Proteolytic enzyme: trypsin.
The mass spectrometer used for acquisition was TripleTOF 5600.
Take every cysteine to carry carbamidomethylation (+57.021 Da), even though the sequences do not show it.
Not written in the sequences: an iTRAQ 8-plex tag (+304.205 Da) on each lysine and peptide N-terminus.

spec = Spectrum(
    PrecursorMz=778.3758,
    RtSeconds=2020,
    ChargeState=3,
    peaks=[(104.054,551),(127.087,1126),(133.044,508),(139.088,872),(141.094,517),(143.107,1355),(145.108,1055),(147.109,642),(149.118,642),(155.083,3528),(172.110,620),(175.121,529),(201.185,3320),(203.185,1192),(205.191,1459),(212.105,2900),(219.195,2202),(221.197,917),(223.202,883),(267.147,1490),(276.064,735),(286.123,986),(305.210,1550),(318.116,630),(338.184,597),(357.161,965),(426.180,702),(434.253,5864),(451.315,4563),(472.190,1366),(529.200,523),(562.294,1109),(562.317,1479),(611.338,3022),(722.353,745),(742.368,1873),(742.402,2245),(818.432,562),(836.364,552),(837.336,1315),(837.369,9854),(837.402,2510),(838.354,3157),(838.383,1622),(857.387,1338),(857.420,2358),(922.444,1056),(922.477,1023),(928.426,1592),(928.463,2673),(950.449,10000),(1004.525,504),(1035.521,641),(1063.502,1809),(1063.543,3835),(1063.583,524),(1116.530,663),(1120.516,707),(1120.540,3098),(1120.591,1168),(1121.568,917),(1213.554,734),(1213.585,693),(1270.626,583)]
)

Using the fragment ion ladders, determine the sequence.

Precursor record: m/z 778.3758 | charge 3+ | neutral mass 2332.106 Da.

Stepping through the y ions from the C-terminus, beginning from water plus a proton (19.018):
y1 451.315: +432.297 = K(+304.21)
y2 611.338: +160.023 = C(+57.02)
y4 857.420: +246.082 = a gap that fits D + M (order open)
y5 928.463: +71.043 = A
y7 1116.530: +188.067 = a gap that fits G + M, or S + T (order open)
From the final y ion to the full peptide (MH+): 1216.58 = residues not identified by this step

b series, read from the N-terminus, beginning at a proton (1.007):
b1 434.253: +433.246 = E with the terminal +304.21
b2 562.317: +128.064 = Q
b3 722.353: +160.036 = C(+57.02)
b4 837.369: +115.016 = D
b5 950.449: +113.080 = L/I
b6 1063.543: +113.094 = L/I

The complement of y 1116.530 lies 154.05 from b 1063.543: residues not identified by this step

These steps get as far as EQCDLL[gap 154.05][gap 188.067]A[gap 246.082]CK, leaving the gaps open. Read L as L or I.

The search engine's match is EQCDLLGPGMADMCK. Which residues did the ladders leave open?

154.05 = GP (calculated 154.074)
188.067 = GM (calculated 188.062)
246.082 = DM (calculated 246.067)
Its calculated mass is 2332.115 Da, and the precursor gives 2332.106.

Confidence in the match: very high
Peak labels: M immonium 104.054, GP-CO internal 127.087, C(cam) immonium 133.044, GP internal 155.083, GPG internal 212.105, CD internal 276.064, PGM internal 286.123, PGMA internal 357.161, b1 434.253, y1 451.315, PGMAD internal 472.190, b2 562.317, y2 611.338, b3 722.353, y3 742.402, b4 837.369, y4 857.420, y5 928.463, b5 950.449, b6 1063.543, y7 1116.530, b7 1120.540, y8 1213.554